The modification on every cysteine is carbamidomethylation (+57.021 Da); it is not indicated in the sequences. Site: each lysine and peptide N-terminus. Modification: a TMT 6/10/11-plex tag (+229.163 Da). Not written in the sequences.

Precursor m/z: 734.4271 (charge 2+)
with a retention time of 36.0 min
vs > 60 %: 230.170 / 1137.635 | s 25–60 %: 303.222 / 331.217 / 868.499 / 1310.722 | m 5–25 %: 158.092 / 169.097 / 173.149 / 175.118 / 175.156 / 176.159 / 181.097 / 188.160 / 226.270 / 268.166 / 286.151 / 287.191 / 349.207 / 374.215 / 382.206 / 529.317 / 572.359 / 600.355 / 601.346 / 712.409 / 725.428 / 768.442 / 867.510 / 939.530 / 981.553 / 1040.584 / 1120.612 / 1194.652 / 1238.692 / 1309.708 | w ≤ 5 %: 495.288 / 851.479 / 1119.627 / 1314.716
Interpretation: TPTAPAVNLAGAR
Posterior probability: 0.99
Mods: only the fixed ones | Chemical formula: C61[13C]4H111N18[15N]O19 | Precursor mass error: -0.8 ppm | Share of listed intensity explained: 75% | Backbone bonds with an ion: 9 of 12 | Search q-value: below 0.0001 | Source protein: Serine/arginine repetitive matrix protein 2 (SRRM2, Q9UQ35) | Position in protein: 2289-2301
Fragment annotation: y1 (175.12); y4 (374.22); y6 (601.35); y9 (868.50); y10 (939.53); y11 (1040.58); y12 (1137.64); b1 (331.22); b3 (529.32); b4 (600.36); b6 (768.44); b7 (867.51); b8 (981.55); y1-NH3 (158.09); y3-NH3 (286.15); y9-NH3 (851.48); y12-H2O (1119.63); y12-NH3 (1120.61); a1 (303.22); a4 (572.36); precursor-H2O++ (725.43); int AP (169.10); int PAV (268.17); int PAVN (382.21); int PAVNL (495.29); tag ion (230.17)

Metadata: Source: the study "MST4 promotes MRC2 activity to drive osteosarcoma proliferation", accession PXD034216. The sample originates from Homo sapiens. Cell pellets lysed in SDT buffer, FASP trypsin digestion, TMT 6-plex labelling, high-pH reverse-phase fractionation, nanoLC C18 separation, Orbitrap data-dependent top10 HCD acquisition in positive mode. Experimental condition: strain: SaOS-2; material: osteosarcoma cells; tmt mix: MST4 overexpression and empty vector control, three replicates each. enzyme=trypsin. The fragmentation method was HCD, and the measurements were made on Orbitrap Fusion.